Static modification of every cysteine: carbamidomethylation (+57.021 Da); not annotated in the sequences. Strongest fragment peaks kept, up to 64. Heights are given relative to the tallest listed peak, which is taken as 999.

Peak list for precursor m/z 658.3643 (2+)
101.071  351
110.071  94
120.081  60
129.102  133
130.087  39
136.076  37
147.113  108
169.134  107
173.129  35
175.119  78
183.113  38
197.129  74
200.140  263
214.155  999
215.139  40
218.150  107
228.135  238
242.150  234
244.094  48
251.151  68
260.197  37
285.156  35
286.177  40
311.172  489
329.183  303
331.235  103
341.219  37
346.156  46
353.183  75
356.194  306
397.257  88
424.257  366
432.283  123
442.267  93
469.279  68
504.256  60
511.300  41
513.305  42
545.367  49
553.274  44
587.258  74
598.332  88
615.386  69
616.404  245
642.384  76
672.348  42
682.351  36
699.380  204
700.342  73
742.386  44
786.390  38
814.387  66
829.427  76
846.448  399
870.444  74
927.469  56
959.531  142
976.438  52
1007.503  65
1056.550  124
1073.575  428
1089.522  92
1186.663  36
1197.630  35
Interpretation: (ac)-AKSIAEDINAIK selected as M+1
How sure: 85%
Elemental formula: C57H99N15O20; Theoretical neutral mass: 1313.7191 Da; Share of listed intensity explained: 43%; Precursor neutral mass: 1314.714 Da (M+1 peak)
Labelled peaks: {"y1-H2O": 129.102, "y1-NH3": 130.087, "y1": 147.113, "internal-IN-CO": 200.140, "a2": 214.155, "internal-IN": 228.135, "b2": 242.150, "y2": 260.197, "b3-H2O": 311.172, "b3": 329.183, "y3": 331.235, "b4-H2O": 424.257, "b4": 442.267, "b5": 513.305, "y10-NH3": 1056.550}

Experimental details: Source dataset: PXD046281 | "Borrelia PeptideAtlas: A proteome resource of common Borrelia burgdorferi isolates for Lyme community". The sample was taken from Borreliella burgdorferi. Conditions of this sample: run type: fraction series; strain: B31-5A4; extract: total proteome, high pH reversed-phase fractionation; fraction: fraction 12.